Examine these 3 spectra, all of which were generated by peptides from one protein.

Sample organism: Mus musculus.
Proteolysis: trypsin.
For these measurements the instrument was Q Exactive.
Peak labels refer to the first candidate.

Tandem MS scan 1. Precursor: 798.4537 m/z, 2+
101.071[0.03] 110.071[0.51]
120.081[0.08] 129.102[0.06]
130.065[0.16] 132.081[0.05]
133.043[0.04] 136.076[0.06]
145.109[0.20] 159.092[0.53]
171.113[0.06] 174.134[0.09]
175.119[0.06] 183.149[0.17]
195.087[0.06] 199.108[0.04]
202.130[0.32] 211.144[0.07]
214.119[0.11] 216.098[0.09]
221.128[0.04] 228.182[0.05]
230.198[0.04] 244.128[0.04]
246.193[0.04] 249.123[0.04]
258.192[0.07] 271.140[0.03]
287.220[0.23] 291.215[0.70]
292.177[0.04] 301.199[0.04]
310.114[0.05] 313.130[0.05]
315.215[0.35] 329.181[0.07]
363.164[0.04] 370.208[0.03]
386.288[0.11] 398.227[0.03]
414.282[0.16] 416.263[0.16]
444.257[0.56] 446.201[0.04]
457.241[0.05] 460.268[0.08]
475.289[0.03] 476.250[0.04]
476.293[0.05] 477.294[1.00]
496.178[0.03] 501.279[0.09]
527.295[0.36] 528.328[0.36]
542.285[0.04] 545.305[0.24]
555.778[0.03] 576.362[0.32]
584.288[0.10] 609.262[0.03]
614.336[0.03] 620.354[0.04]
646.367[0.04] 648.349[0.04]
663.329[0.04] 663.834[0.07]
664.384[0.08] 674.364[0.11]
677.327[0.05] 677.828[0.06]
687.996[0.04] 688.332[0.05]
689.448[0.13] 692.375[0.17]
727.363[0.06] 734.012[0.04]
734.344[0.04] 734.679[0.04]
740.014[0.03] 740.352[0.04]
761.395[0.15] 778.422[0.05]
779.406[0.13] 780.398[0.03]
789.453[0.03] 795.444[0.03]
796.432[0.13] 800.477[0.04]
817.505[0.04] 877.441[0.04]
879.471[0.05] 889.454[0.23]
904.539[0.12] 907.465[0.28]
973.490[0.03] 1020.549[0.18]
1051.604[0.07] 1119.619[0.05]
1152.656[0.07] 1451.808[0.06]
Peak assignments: 291.215 y1+ | 477.294 y2+ | 576.362 y3+ | 689.448 y4+ | 817.505 y5+ | 904.539 y6+ | 1051.604 y7+ | 1152.656 y8+ | 202.130 b1+ | 315.215 b2+ | 444.257 b3+ | 545.305 b4+ | 692.375 b5+ | 779.406 b6+ | 907.465 b7+ | 1020.549 b8+ | 1119.619 b9+ | 460.268 y2-NH3+ | 800.477 y5-NH3+ | 527.295 b4-H2O+ | 674.364 b5-H2O+ | 761.395 b6-H2O+ | 889.454 b7-H2O+ | 174.134 a1+ | 287.220 a2+ | 416.263 a3+ | 879.471 a7+ | 789.453 prec-H2O++ | 216.098 int(SQ) | 221.128 int(TF-CO) | 249.123 int(TF) | 329.181 int(SQL) | 363.164 int(FSQ) | 476.250 int(FSQL) | 101.071 Imm-Q | 120.081 Imm-F | 159.092 Imm-W | 145.109 cleaved tag
Sequence: (itraq4)-GLETFSQLVWK(itraq4)
Est. probability: 0.99
Close rivals: nothing close

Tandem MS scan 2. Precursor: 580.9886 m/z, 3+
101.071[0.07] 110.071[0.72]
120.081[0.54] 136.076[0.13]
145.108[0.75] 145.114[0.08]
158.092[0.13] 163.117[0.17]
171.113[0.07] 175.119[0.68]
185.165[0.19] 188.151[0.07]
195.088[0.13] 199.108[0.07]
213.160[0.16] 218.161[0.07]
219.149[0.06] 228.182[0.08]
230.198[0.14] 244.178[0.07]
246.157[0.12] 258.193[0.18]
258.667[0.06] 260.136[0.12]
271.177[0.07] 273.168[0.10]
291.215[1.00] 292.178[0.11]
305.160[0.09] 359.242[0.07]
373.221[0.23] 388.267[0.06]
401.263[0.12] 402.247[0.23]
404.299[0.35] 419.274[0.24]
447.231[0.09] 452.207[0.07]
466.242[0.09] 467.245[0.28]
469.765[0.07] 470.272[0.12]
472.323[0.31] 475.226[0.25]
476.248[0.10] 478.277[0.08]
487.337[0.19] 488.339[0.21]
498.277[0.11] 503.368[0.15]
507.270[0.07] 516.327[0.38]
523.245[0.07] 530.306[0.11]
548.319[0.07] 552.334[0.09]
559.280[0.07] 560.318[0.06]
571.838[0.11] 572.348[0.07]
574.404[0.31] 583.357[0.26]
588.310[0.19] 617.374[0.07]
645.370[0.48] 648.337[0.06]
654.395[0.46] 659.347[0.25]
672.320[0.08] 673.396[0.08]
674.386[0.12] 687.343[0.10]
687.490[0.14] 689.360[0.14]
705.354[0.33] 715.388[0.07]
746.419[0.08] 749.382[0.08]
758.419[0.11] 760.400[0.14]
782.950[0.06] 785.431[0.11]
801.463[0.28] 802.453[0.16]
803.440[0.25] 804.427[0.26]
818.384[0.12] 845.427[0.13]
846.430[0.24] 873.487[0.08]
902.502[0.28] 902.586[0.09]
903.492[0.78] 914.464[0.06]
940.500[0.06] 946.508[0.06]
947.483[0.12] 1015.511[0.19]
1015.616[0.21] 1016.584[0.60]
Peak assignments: 291.215 y1+ | 419.274 y2+ | 548.319 y3+ | 645.370 y4+ | 746.419 y5+ | 803.440 y6+ | 940.500 y7+ | 244.178 b1+ | 373.221 b2+ | 470.272 b3+ | 583.357 b4+ | 654.395 b5+ | 801.463 b6+ | 469.765 b7++ | 498.277 b8++ | 401.263 y2-H2O+ | 402.247 y2-NH3+ | 530.306 y3-H2O+ | 785.431 y6-H2O+ | 101.071 Imm-Q | 110.071 Imm-H | 120.081 Imm-F | 145.108 cleaved tag
Sequence: (itraq4)-VEPLAFHGTPEQK(itraq4)
Est. probability: 0.99
Close rivals: nothing close

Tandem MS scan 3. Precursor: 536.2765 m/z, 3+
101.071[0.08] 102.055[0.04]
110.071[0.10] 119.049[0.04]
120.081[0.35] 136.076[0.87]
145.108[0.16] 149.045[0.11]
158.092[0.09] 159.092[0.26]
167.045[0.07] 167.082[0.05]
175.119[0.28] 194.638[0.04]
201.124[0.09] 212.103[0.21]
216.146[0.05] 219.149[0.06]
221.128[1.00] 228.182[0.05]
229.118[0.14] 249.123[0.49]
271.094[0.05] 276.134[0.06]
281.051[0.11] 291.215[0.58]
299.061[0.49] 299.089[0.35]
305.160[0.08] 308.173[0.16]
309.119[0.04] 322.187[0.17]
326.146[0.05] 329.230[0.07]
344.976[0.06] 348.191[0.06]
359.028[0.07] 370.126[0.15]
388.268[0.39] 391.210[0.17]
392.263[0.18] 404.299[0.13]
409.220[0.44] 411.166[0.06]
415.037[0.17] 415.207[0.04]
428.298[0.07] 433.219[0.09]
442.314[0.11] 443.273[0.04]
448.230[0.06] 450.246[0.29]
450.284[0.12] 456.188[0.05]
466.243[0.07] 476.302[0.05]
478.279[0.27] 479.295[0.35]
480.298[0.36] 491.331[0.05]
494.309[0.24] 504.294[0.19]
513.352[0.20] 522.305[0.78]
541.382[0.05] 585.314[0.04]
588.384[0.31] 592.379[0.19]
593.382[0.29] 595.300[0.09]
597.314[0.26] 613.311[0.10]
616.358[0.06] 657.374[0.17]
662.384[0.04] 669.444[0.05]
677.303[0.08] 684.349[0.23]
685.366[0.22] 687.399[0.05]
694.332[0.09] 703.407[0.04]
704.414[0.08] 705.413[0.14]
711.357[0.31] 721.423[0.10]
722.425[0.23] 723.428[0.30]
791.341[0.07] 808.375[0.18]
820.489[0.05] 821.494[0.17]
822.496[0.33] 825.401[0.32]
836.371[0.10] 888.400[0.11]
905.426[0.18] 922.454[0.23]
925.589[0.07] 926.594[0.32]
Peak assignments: 175.119 y1+ | 322.187 y2+ | 450.246 y3+ | 597.314 y4+ | 711.357 y5+ | 825.401 y6+ | 922.454 y7+ | 308.173 b1+ | 409.220 b2+ | 522.305 b3+ | 685.366 b4+ | 158.092 y1-NH3+ | 305.160 y2-NH3+ | 433.219 y3-NH3+ | 694.332 y5-NH3+ | 808.375 y6-NH3+ | 905.426 y7-NH3+ | 391.210 b2-H2O+ | 504.294 b3-H2O+ | 494.309 a3+ | 657.374 a4+ | 326.146 int(PNN) | 101.071 Imm-Q | 120.081 Imm-F | 136.076 Imm-Y | 145.108 cleaved tag
Sequence: (itraq4)-YTLYPNNFQFR
Est. probability: 0.99
Close rivals: nothing close

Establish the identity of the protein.
Beta-hexosaminidase subunit alpha (Hexa, P29416).

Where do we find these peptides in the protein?
YTLYPNNFQFR (37-47), GLETFSQLVWK (138-148), VEPLAFHGTPEQK (436-448).

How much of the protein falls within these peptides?
A total of 35 of 528 residues (7%).